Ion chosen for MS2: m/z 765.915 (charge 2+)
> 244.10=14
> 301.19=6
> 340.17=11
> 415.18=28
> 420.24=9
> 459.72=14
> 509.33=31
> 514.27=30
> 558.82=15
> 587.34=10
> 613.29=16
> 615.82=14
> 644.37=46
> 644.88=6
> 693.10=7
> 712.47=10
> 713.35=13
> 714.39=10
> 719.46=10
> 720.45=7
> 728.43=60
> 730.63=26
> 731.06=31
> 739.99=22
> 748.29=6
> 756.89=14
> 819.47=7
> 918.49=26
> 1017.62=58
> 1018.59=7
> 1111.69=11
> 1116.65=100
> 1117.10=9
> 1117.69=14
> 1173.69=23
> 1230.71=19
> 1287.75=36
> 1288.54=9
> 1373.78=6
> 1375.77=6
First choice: [+304.2071]-HYDVVVVGGGPAG - 0.99
Elemental formula: C63[13C]7H108N16[15N]2O20
Monoisotopic mass: 1529.8163 Da
Matched intensity: 74%
Cleavages seen: 9 of 12
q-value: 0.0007
Source protein: FAD-binding protein (KY5_6674, A0A291QJE3)
Taxon: Streptomyces formicae
Ions assigned:
ion	m/z
y3+	244.10
y4+	301.19
y5-H2O+	340.17
y6+	415.18
b6++	509.33
y7+	514.27
b7++	558.82
b2-H2O+	587.34
y8+	613.29
b9++	615.82
b10++	644.37
b11++	693.10
y9+	712.47
b12++	728.43
precursor-H2O++	756.89
b4+	819.47
b5+	918.49
b6+	1017.62
b6+ M+1	1018.59
b7+	1116.65
b8+	1173.69
b9+	1230.71
b10+	1287.75

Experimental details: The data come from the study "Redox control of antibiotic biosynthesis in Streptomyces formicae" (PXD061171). The origin of the sample is Streptomyces formicae. Sample details: material: whole-cell biomass; medium: SFM agar; time: 5 days growth. enzyme=trypsin. The instrument in this experiment was Orbitrap Eclipse; ions were fragmented by CID. Fragment tolerance: 0.5 m/z.